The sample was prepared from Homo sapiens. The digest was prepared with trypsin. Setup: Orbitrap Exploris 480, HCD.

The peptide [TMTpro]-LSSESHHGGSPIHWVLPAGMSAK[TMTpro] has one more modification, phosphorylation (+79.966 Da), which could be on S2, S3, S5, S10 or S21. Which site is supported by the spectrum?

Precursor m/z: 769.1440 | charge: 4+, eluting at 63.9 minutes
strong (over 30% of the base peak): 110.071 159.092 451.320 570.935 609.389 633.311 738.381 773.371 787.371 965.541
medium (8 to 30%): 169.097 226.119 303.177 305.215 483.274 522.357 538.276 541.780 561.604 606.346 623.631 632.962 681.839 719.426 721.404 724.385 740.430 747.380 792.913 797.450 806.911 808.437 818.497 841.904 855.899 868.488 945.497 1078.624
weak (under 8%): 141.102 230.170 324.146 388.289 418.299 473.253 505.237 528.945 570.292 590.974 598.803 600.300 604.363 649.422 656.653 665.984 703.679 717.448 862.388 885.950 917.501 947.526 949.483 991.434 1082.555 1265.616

The ions b7²⁺ at 541.780, b5 at 808.437 and b6 at 945.497 fit S10 and not S5. Supporting ion data: b7²⁺ at 541.780, b5 at 808.437 and b6 at 945.497. Fit: S10, not S3. The assignment to S10 agrees with b7²⁺ at 541.780, b5 at 808.437 and b6 at 945.497, while the assignment to S2 does not. The modified residue is S10: [TMTpro]-LSSESHHGGS[Phospho]PIHWVLPAGMSAK[TMTpro].

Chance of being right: 99%
Annotation: 110.07 [imm. H]; 141.10 [internal-PA-CO]; 159.09 [imm. W]; 169.10 [internal-PA]; 226.12 [internal-PAG]; 305.22 [cleaved tag]; 324.15 [internal-HW]; 418.30 [b1]; 451.32 [y1]; 473.25 [b6²⁺]; 483.27 [y7²⁺]; 522.36 [y2]; 541.78 [b7²⁺]; 570.29 [b8²⁺]; 570.94 [b13³⁺]; 598.80 [b9²⁺]; 609.39 [y3]; 632.96 [b14³⁺]; 633.31 [b10-H3PO4²⁺]; 665.98 [b15³⁺]; 681.84 [b11-H3PO4²⁺]; 703.68 [b16³⁺]; 721.40 [b4]; 738.38 [b12-H3PO4²⁺]; 740.43 [y4]; 787.37 [b12²⁺]; 797.45 [y5]; 806.91 [b13-H3PO4²⁺]; 808.44 [b5]; 855.90 [b13²⁺]; 868.49 [y6]; 917.50 [a6]; 945.50 [b6]; 947.53 [y7-H2O]; 949.48 [b15-H3PO4²⁺]; 965.54 [y7]; 1078.62 [y8]; 1082.56 [b7]; 1265.62 [b10-H3PO4]